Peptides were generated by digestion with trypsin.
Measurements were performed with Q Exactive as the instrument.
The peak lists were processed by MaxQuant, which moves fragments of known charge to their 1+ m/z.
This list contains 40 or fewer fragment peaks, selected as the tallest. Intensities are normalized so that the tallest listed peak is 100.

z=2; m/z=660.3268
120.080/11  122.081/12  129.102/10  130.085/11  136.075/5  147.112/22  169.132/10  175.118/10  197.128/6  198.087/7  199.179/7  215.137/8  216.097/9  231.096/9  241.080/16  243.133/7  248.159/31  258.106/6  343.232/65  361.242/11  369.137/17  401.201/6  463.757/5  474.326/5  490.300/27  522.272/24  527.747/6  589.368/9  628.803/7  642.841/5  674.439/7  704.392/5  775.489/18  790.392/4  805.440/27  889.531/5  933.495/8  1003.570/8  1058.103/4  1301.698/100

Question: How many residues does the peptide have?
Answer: Residue count: 11.

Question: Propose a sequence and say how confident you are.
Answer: EEQQTDVFPVK
Estimated confidence: confident

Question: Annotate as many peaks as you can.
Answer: 120.080 -> imm. F, 129.102 -> y_1-H2O, 130.085 -> y_1-NH3, 147.112 -> y_1, 169.132 -> internal PV-CO, 197.128 -> internal PV, 231.096 -> a_2, 241.080 -> b_2-H2O, 258.106 -> internal EQ, 343.232 -> y_3, 369.137 -> b_3-H2O, 490.300 -> y_4, 522.272 -> y_9-H2O²⁺, 589.368 -> y_5, 704.392 -> y_6, 805.440 -> y_7, 933.495 -> y_8

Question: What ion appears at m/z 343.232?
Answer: mz=343.232; ion=y_3; description=the last 3 residues (PVK), charge 1+

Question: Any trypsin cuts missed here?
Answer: None.

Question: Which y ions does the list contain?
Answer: y1, y3, y4, y5, y6, y7 and y8.